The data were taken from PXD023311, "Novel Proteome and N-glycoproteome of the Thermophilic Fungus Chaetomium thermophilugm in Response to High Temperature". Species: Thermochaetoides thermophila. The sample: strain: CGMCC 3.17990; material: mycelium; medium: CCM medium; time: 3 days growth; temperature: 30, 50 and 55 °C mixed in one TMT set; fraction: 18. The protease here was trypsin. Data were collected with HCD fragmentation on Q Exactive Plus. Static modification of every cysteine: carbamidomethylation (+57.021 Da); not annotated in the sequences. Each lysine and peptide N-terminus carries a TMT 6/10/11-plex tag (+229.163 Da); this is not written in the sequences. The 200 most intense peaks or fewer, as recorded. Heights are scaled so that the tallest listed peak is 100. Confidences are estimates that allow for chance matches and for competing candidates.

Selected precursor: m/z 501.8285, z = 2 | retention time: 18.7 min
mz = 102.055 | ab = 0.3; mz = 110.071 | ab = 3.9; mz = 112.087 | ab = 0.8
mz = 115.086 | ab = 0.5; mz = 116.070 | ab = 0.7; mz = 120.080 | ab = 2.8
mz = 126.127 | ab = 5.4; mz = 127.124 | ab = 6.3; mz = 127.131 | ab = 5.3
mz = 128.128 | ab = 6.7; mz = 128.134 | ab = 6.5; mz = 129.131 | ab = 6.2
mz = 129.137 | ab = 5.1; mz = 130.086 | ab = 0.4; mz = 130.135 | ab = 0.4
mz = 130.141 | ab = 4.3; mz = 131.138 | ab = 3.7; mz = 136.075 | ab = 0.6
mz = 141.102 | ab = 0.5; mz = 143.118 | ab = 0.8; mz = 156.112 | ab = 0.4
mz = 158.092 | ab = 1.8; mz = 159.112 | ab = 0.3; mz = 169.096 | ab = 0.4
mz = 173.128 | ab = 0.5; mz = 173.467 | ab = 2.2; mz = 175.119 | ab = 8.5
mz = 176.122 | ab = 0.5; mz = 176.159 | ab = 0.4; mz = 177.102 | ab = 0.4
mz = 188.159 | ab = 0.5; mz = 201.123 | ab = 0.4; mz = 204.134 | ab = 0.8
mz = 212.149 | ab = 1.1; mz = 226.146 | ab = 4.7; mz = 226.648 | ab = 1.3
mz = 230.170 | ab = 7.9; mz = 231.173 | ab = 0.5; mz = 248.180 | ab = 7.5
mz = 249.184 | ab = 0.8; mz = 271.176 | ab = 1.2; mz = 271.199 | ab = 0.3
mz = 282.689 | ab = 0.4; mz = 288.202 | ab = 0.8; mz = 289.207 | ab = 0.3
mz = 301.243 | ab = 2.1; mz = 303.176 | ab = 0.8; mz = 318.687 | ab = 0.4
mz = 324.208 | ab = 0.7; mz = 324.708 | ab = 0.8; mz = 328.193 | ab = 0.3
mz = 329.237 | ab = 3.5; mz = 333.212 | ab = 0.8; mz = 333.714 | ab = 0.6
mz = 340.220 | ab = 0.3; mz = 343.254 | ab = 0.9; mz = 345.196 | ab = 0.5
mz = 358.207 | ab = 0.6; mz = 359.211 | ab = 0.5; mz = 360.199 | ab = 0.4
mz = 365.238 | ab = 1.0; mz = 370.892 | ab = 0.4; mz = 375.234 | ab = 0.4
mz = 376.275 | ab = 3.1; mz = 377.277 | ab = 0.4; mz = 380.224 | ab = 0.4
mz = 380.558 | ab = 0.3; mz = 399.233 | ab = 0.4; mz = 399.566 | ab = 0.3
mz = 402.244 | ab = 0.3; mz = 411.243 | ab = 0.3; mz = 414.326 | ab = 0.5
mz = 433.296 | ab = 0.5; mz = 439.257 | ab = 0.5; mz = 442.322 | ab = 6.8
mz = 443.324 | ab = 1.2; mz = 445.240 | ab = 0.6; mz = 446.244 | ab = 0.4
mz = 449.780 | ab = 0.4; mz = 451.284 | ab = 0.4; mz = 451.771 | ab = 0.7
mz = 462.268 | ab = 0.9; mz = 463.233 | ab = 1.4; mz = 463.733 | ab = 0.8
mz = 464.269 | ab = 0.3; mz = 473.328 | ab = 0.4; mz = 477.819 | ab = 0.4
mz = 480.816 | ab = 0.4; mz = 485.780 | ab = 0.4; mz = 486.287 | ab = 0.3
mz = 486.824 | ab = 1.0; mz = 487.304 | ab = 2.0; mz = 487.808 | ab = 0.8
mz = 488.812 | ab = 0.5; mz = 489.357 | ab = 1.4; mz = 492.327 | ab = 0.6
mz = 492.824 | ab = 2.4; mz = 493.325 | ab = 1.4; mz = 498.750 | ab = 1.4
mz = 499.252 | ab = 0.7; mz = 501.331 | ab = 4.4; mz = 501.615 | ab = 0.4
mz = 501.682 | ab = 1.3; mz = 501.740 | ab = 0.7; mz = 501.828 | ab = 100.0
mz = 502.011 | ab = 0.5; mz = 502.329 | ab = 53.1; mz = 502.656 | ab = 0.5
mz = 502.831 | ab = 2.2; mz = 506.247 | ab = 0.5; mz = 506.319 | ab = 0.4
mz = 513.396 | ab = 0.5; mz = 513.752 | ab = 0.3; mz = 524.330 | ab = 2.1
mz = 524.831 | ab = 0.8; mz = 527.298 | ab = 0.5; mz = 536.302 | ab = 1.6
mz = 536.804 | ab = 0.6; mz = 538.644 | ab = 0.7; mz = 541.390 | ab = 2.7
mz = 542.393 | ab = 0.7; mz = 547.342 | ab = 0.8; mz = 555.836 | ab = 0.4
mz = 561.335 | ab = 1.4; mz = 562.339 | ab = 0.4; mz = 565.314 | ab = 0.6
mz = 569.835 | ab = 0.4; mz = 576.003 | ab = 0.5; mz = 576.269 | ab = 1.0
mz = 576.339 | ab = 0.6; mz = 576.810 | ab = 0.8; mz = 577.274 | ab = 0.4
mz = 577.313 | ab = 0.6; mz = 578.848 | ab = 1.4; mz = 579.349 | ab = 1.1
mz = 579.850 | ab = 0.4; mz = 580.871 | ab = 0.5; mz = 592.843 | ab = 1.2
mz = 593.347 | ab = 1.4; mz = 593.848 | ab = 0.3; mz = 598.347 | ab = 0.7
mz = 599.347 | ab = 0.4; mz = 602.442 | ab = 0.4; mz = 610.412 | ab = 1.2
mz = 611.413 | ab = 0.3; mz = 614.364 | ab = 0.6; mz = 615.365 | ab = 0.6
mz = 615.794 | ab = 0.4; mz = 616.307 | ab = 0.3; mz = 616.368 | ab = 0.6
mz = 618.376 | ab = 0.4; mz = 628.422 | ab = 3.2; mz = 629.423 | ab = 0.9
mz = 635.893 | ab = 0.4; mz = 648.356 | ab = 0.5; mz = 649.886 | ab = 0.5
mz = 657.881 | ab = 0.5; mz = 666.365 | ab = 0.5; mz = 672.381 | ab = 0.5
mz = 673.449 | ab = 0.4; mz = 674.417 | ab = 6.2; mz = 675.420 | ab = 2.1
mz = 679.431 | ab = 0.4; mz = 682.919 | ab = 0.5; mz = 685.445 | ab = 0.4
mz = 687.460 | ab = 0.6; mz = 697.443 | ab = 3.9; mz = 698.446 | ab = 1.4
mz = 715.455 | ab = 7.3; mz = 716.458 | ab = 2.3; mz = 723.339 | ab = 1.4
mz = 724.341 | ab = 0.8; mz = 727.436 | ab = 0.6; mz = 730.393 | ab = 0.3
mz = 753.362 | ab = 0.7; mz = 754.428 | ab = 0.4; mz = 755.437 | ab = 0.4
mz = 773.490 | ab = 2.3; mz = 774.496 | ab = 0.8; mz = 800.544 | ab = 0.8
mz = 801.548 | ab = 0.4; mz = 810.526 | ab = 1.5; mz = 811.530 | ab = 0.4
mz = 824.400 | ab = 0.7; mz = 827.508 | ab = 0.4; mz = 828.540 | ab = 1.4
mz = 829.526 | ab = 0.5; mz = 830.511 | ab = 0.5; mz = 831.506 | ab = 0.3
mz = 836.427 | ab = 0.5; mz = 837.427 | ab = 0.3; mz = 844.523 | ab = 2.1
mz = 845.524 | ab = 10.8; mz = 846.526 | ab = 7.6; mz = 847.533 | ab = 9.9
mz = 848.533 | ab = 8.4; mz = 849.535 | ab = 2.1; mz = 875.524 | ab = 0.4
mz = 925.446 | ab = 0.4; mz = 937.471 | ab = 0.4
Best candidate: VIVSSLR
Confidence: good, 85%
Lower-ranked matches: VLVSSIR, speculative, 10%
PTMs: only the fixed ones | Calculated mass: 1001.6436 Da | Precursor error: -1.2 ppm | Neutral mass: 1001.642 Da
Fragment matches (first sequence): 175.12 y1, 288.20 y2, 375.23 y3, 462.27 y4, 561.34 y5, 674.42 y6, 329.24 b1, 442.32 b2, 541.39 b3, 628.42 b4, 715.46 b5, 828.54 b6, 158.09 y1-17, 271.18 y2-17, 358.21 y3-17, 445.24 y4-17, 610.41 b4-18, 697.44 b5-18, 810.53 b6-18, 301.24 a1, 414.33 a2, 513.40 a3, 687.46 a5, 800.54 a6, 492.82 prec-18(2+), 501.83 prec(2+), 112.09 imm(R-17), 230.17 cleaved tag, 126.13 reporter ion, 127.12 reporter ion, 127.13 reporter ion, 128.13 reporter ion, 128.13 reporter ion, 129.13 reporter ion, 129.14 reporter ion, 130.14 reporter ion, 130.14 reporter ion, 131.14 reporter ion, 176.12 y1 iso1, 231.17 cleaved tag iso1, 289.21 y2 iso1, 443.32 b2 iso1, 493.33 prec-18(2+) iso1, 502.33 prec(2+) iso1, 502.83 prec(2+) iso2, 542.39 b3 iso1, 562.34 y5 iso1, 611.41 b4-18 iso1, 629.42 b4 iso1, 675.42 y6 iso1, 698.45 b5-18 iso1, 716.46 b5 iso1, 801.55 a6 iso1, 811.53 b6-18 iso1